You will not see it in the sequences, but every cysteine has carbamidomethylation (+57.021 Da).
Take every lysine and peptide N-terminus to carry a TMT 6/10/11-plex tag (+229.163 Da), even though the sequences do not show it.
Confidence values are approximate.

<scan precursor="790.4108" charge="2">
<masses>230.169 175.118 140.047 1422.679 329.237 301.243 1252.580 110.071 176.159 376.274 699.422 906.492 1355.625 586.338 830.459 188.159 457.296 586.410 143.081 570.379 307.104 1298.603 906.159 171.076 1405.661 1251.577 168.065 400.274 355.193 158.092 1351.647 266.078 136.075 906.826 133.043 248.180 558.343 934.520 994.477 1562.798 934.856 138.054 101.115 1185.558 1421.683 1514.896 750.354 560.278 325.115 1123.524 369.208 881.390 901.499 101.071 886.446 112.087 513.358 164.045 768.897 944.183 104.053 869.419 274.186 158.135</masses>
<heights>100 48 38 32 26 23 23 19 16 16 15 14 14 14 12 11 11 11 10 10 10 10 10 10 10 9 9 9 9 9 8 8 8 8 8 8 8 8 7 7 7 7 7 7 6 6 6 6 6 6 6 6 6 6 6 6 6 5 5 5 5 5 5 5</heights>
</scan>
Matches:
1. VQELMAGSCTVR, probability 0.99
Modified residues: only the fixed ones
Precursor error: +0.6 ppm
Bonds covered: 8 of 11
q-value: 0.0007
From protein: Potassium channel domain-containing protein (NEMVEDRAFT_v1g13571, A7SL44)
Protein positions: 137-148
Species: Nematostella vectensis
Neutral mass: 1578.807 Da
Order not shown by the fragments: G7-T10
Fragment annotation: 230.17 = whole tag, 175.12 = y1, 329.24 = b1, 301.24 = a1, 699.42 = b4, 586.34 = b3, 830.46 = b5, 457.30 = b2, 1251.58 = y11, 158.09 = y1-NH3, 133.04 = imm. C(cam), 558.34 = a3, 994.48 = y9, 750.35 = y7, 1123.52 = y10, 881.39 = y8, 901.50 = b6, 101.07 = imm. Q, 112.09 = imm. R-NH3, 104.05 = imm. M, 274.19 = y2

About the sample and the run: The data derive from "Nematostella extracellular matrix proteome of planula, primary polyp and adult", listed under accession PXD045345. The sample under study is from Nematostella vectensis. Sample conditions: material: decellularized mesoglea (extracellular matrix). The protease used was trypsin. Which instrument? Q Exactive.